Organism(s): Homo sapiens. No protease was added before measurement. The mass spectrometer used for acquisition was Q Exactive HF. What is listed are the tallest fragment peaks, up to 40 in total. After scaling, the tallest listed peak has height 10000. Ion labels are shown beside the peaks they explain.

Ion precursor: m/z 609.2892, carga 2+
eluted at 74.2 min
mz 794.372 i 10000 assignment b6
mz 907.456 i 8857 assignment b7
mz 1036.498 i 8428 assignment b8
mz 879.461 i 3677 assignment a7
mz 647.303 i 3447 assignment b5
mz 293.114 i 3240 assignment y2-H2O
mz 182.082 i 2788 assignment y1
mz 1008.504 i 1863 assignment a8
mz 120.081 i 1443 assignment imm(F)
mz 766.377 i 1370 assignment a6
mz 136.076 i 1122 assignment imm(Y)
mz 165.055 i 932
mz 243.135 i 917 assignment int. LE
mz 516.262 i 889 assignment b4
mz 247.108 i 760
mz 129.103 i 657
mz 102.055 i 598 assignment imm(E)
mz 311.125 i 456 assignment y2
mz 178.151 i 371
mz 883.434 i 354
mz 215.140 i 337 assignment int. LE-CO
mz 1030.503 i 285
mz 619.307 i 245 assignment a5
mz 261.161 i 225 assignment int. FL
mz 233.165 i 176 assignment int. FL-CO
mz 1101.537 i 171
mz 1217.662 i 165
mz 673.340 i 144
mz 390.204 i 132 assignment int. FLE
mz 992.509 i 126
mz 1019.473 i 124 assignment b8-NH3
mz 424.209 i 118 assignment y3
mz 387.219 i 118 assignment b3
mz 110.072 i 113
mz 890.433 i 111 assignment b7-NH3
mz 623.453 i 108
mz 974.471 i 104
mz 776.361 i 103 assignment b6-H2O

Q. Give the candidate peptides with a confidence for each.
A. RMVEMFLEY
Estimated confidence: 99%

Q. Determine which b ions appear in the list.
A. b3, b4, b5, b6, b7 and b8.